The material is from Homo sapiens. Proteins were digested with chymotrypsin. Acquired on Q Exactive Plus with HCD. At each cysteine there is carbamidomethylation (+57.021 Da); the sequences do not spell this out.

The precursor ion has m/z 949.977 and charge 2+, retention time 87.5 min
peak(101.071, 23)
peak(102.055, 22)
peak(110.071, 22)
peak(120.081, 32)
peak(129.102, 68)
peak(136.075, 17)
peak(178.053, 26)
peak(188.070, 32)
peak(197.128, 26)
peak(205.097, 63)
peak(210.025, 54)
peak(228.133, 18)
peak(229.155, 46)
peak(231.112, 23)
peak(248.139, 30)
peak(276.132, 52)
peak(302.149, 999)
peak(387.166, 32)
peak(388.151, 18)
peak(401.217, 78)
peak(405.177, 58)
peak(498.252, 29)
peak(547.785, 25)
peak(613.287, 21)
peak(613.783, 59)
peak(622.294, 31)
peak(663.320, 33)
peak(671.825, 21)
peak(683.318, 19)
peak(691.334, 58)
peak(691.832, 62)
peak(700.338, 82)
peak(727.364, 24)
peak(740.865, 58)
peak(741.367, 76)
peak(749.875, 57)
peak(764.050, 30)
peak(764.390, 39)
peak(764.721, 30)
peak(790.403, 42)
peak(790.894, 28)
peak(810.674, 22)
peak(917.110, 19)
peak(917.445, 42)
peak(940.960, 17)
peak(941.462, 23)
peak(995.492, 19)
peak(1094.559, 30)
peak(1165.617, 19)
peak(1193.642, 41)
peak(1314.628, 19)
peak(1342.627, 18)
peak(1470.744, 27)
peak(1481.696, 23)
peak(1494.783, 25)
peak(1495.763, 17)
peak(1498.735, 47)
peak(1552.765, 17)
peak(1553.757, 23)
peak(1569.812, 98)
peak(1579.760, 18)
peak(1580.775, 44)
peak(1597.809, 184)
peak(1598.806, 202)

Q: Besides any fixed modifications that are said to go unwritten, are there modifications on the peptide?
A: Negative.

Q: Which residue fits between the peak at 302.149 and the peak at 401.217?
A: It works out to 99.068, which fits valine (V) (residue mass 99.068).

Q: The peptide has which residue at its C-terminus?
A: The residue is tryptophan (W).

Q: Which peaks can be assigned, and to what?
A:
101.071  a1+
102.055  imm. E
120.081  imm. F
197.128  int(VP)
205.097  y1+
228.133  int(QV)
248.139  a2+
276.132  b2+
302.149  y2+
387.166  b3-H2O+
388.151  b3-NH3+
401.217  y3+
405.177  b3+
613.287  b10-H2O++
613.783  b10-NH3++
622.294  b10++
663.320  b11-NH3++
671.825  b11++
691.334  b12-H2O++
691.832  b12-NH3++
700.338  b12++
740.865  b13-H2O++
741.367  b13-NH3++
749.875  b13++
790.403  b14-H2O++
790.894  b14-NH3++
940.960  p-H2O++
941.462  p-NH3++
1165.617  y10-NH3+
1342.627  b11+
1470.744  a13+
1481.696  b13-NH3+
1494.783  y13+
1498.735  b13+
1569.812  a14+
1580.775  b14-NH3+
1597.809  b14+
1598.806  b14+ isotope

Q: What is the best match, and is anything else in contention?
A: QFEPSQRQNQVGVVPW (99%)